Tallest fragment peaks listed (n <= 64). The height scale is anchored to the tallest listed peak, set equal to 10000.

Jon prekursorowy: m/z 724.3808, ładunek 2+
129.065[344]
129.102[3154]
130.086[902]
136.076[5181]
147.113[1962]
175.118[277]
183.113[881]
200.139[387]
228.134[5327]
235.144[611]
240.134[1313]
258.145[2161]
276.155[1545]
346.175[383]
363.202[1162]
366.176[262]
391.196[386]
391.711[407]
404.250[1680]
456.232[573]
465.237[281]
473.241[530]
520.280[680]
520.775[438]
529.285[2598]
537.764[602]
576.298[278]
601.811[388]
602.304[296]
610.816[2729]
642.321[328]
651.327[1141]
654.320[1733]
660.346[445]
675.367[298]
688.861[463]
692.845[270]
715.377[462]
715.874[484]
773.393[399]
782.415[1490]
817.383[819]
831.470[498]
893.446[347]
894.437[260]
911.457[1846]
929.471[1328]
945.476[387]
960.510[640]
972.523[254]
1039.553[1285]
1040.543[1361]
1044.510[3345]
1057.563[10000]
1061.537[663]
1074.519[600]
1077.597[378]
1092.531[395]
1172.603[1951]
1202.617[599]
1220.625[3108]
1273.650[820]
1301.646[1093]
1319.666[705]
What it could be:
1. AGVYPERVGDKEK | 99%
Error: +0.2 ppm | Matched intensity: 80% | Species: Homo sapiens | Order not fixed by the main ion series: G9-D10
Labelled peaks:
129.065[344] b2
129.102[3154] y1-18
130.086[902] y1-17
136.076[5181] immonium Y
147.113[1962] y1
175.118[277] n/a
183.113[881] n/a
200.139[387] a3
228.134[5327] b3
235.144[611] n/a
240.134[1313] n/a
258.145[2161] y2-18
276.155[1545] y2
346.175[383] n/a
363.202[1162] a4
366.176[262] n/a
391.196[386] b4
391.711[407] n/a
404.250[1680] y3
456.232[573] n/a
465.237[281] n/a
473.241[530] n/a
520.280[680] y9-18^2
520.775[438] y9-17^2
529.285[2598] y9^2
537.764[602] n/a
576.298[278] y5
601.811[388] y10-18^2
602.304[296] y10-17^2
610.816[2729] y10^2
642.321[328] b12-18^2
651.327[1141] b12^2
654.320[1733] int(PERVGD)
660.346[445] y11^2
675.367[298] y6
688.861[463] y12^2
692.845[270] n/a
715.377[462] precursor-18^2
715.874[484] precursor-18^2 13C
773.393[399] b7
782.415[1490] n/a
817.383[819] n/a
831.470[498] y7
893.446[347] n/a
894.437[260] n/a
911.457[1846] n/a
929.471[1328] n/a
945.476[387] n/a
960.510[640] y8
972.523[254] n/a
1039.553[1285] y9-18
1040.543[1361] y9-17
1044.510[3345] b10
1057.563[10000] y9
1061.537[663] n/a
1074.519[600] n/a
1077.597[378] n/a
1092.531[395] n/a
1172.603[1951] b11
1202.617[599] y10-18
1220.625[3108] y10
1273.650[820] a12
1301.646[1093] b12
1319.666[705] n/a

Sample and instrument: Sample species: Homo sapiens. Enzyme: trypsin. Peptide fragmentation: HCD.